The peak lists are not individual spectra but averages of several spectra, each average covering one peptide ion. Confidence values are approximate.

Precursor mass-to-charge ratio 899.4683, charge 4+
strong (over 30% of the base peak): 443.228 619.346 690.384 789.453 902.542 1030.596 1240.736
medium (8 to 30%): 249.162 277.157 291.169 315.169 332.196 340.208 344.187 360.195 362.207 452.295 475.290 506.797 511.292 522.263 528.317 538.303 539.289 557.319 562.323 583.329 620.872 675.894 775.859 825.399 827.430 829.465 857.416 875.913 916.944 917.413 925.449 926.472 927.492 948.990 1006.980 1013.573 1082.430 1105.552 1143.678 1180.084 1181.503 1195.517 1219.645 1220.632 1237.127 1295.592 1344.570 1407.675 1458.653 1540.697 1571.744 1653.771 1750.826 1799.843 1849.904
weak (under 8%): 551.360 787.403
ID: SLNQIITYDAYHMAEVYLTQPIQIVAGSLAGSK
Certainty: 99%
Modifications: none
Molecular formula: C162H256N40O50S
Share of listed intensity explained: 66%
Bonds covered: 16 of 32
Order taken from the database: S1-N3, I5-E15, L18-Q20, G31-K33
Matched peaks:
  249.162 internal-YL-CO
  277.157 internal-YL
  291.169 y3
  315.169 b3
  362.207 y4
  443.228 b4
  452.295 internal-PIQI
  475.290 y5
  506.797 y11-H2O²⁺
  538.303 b5-H2O
  539.289 b5-NH3
  551.360 internal-PIQIV
  562.323 y6
  619.346 y7
  620.872 y13²⁺
  675.894 y14-H2O²⁺
  690.384 y8
  789.453 y9
  875.913 b15²⁺
  902.542 y10
  916.944 b16-NH3²⁺
  925.449 b16²⁺
  1006.980 b17²⁺
  1013.573 y11-NH3
  1030.596 y11
  1143.678 y12
  1240.736 y13
  1750.826 b15
  1849.904 b16

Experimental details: Sample species: Escherichia coli. Fragmentation type: HCD.